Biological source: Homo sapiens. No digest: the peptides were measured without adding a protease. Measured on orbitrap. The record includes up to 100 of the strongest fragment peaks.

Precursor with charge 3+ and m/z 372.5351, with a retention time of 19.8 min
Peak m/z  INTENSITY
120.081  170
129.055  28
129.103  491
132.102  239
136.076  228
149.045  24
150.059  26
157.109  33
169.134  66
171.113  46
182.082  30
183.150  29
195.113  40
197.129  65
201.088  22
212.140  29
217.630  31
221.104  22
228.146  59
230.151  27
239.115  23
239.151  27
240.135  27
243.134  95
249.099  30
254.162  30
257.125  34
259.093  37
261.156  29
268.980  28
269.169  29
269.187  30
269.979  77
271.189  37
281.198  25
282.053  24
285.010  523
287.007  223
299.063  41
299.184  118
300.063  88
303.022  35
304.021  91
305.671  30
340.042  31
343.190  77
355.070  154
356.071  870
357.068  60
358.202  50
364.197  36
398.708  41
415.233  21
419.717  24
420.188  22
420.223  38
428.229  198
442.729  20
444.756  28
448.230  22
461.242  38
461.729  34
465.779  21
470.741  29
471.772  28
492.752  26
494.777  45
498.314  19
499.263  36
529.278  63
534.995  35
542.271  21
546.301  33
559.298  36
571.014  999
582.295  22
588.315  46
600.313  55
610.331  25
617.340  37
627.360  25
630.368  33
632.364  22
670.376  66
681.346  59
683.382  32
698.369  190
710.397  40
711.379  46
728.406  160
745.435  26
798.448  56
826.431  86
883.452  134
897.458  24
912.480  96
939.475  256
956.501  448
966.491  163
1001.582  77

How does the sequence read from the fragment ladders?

Neutral precursor mass: 1114.583 Da, from m/z 372.5351 at charge 3+.

In the b series, reading runs from the N-terminus and begins at a proton (1.007):
b2 228.146: +227.139 = a gap, perhaps A + R, or L/I + N, or Q + V
b3 299.184: +71.038 = A
b4 428.229: +129.045 = E
b5 542.271: +114.042 = N
b6 698.369: +156.098 = R
b7 826.431: +128.062 = Q
b8 883.452: +57.021 = G
Gap from the last b ion to MH+ - H2O: 214.13 = a gap, perhaps L/I + T

Partial sequence: <gap 227.139>AENRQG<gap 214.13>.

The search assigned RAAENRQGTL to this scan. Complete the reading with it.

227.139 = RA (calculated 227.138)
214.13 = TL (calculated 214.132)
Whole peptide: calculated 1114.584 Da, measured 1114.583.

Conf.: very strong
Ions assigned: 132.102: y1; 228.146: b2; 271.189: a3; 299.184: b3; 428.229: b4; 492.752: b9++; 542.271: b5; 670.376: a6; 681.346: b6-NH3; 698.369: b6; 826.431: b7; 883.452: b8; 966.491: b9-H2O